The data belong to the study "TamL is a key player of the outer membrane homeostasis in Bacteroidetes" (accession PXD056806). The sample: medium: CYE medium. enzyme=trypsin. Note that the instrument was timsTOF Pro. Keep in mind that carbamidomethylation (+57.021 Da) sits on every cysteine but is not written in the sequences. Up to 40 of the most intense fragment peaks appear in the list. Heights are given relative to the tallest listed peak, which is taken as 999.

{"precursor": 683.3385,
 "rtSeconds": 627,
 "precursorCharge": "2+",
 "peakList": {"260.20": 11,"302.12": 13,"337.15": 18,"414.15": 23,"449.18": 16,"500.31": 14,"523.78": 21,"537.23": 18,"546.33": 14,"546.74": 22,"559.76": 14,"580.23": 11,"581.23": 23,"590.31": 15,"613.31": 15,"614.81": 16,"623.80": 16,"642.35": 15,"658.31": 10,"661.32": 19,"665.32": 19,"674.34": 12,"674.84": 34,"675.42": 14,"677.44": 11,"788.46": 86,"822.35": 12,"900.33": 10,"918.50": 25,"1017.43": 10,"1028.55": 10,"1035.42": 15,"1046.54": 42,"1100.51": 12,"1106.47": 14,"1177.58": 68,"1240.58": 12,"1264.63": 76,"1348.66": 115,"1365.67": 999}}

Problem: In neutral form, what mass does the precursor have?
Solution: A neutral mass of 1364.662 Da follows from (m/z − 1.00728) × 2.

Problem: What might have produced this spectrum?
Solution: TSMEENKNTALK, probability 0.99

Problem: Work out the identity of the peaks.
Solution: 1365.67 = parent, 788.46 = y7, 1264.63 = y11, 1177.58 = y10, 1046.54 = y9, 674.84 = parent-NH3++, 523.78 = y9++, 449.18 = b4, 623.80 = y11-H2O++, 1106.47 = b10, 546.33 = y5, 302.12 = b3-H2O, 674.34 = parent-H2O++, 260.20 = y2, 1017.43 = b9-H2O, 1028.55 = y9-H2O

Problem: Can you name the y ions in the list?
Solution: y2, y5, y7, y9, y10 and y11.

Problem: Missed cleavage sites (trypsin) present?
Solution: Total missed: 1 (after K7).